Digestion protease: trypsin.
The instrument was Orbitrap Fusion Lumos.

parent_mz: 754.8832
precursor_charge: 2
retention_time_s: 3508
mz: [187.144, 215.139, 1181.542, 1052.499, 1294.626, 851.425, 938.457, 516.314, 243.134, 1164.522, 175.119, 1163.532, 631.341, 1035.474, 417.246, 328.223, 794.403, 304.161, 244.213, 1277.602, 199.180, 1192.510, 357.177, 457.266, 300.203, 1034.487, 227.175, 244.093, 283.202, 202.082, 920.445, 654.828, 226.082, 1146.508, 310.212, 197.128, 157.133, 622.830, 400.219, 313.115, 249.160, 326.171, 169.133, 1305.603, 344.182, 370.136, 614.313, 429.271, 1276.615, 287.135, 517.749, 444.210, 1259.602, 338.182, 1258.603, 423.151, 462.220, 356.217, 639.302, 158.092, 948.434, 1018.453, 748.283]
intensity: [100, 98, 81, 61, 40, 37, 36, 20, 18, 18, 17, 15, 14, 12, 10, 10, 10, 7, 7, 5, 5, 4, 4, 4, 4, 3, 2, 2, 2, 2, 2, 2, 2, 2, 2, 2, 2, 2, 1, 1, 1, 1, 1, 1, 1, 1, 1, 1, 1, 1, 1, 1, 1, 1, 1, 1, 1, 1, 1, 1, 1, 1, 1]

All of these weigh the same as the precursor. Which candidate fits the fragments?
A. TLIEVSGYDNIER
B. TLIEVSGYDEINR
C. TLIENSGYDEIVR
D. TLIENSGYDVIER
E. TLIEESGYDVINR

(D)

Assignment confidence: secure
What each peak is:
m/z 187.144: a2
m/z 215.139: b2
m/z 1181.542: y10
m/z 1052.499: y9
m/z 1294.626: y11
m/z 851.425: y7
m/z 938.457: y8
m/z 516.314: y4
m/z 243.134: internal IE
m/z 1164.522: y10-NH3
m/z 175.119: y1
m/z 1163.532: y10-H2O
m/z 631.341: y5
m/z 1035.474: y9-NH3
m/z 417.246: y3
m/z 328.223: b3
m/z 794.403: y6
m/z 304.161: y2
m/z 1277.602: y11-NH3
m/z 199.180: internal LI-CO
m/z 357.177: internal IEN
m/z 457.266: b4
m/z 1034.487: y9-H2O
m/z 227.175: internal LI
m/z 244.093: internal EN
m/z 202.082: internal NS
m/z 920.445: y8-H2O
m/z 226.082: internal EN-H2O
m/z 310.212: b3-H2O
m/z 197.128: b2-H2O
m/z 400.219: y3-NH3
m/z 614.313: y5-NH3
m/z 429.271: a4
m/z 1276.615: y11-H2O
m/z 287.135: y2-NH3
m/z 517.749: y9-H2O^2+
m/z 444.210: internal IENS
m/z 423.151: internal SGYD
m/z 356.217: internal LIE
m/z 639.302: y11-NH3^2+
m/z 158.092: y1-NH3